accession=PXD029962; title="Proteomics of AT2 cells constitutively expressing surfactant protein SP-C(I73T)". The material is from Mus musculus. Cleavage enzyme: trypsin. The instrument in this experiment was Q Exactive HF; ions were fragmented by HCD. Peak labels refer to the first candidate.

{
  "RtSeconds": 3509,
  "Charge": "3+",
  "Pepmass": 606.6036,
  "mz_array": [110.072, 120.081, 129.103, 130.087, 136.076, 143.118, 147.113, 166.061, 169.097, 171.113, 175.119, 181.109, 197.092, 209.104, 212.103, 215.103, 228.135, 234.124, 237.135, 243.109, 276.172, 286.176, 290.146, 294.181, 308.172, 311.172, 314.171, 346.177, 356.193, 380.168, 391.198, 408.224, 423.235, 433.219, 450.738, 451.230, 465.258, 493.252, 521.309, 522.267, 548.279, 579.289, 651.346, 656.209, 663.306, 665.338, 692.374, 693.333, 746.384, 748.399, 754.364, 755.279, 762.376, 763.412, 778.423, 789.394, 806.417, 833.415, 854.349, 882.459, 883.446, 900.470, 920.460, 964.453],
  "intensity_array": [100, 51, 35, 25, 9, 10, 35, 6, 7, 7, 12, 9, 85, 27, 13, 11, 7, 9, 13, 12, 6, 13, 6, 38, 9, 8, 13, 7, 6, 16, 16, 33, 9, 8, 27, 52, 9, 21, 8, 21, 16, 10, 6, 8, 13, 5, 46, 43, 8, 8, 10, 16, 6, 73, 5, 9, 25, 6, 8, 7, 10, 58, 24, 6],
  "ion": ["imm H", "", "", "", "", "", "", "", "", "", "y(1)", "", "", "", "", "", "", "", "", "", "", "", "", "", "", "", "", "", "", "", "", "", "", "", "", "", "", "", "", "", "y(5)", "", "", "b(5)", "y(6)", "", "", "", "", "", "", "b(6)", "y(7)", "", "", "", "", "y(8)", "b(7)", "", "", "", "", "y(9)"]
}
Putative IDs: {"C[Carbamidomethyl]HEDNVVMAVDSATNR": "99%"}
PTMs: carbamidomethylation on C1
Theoretical neutral mass: 1816.7832 Da
Organism: Mus musculus